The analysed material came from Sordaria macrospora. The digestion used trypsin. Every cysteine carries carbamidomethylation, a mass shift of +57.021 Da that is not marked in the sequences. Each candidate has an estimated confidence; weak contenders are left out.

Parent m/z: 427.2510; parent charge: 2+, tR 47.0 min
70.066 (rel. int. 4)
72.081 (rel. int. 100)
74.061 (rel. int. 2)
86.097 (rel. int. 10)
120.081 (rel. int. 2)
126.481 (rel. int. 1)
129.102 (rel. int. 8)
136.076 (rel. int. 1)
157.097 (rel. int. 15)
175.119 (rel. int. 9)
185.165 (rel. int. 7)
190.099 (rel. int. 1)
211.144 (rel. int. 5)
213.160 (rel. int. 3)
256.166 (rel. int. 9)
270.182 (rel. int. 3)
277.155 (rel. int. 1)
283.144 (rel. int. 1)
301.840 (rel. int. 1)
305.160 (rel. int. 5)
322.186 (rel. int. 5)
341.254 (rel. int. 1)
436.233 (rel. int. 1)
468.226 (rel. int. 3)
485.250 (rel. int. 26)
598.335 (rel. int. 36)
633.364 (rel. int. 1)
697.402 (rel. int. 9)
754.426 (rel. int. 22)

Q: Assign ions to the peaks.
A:
m/z 175.119: y1 +R
m/z 322.186: y2 +F
m/z 485.250: y3 +Y
m/z 598.335: y4 +L
m/z 697.402: y5 +V
m/z 754.426: y6 +G
m/z 157.097: b2 +VG
m/z 256.166: b3 +V
m/z 305.160: y2-NH3
m/z 468.226: y3-NH3
m/z 129.102: a2
m/z 185.165: int. VL-CO
m/z 213.160: int. VL
m/z 270.182: int. GVL
m/z 277.155: int. LY
m/z 72.081: imm(V)
m/z 86.097: imm(L/I)
m/z 120.081: imm(F)
m/z 136.076: imm(Y)

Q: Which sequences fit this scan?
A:
1. VGVLYFR [99%]

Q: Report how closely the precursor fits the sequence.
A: Calc. m/z 427.2502, error +2.0 ppm.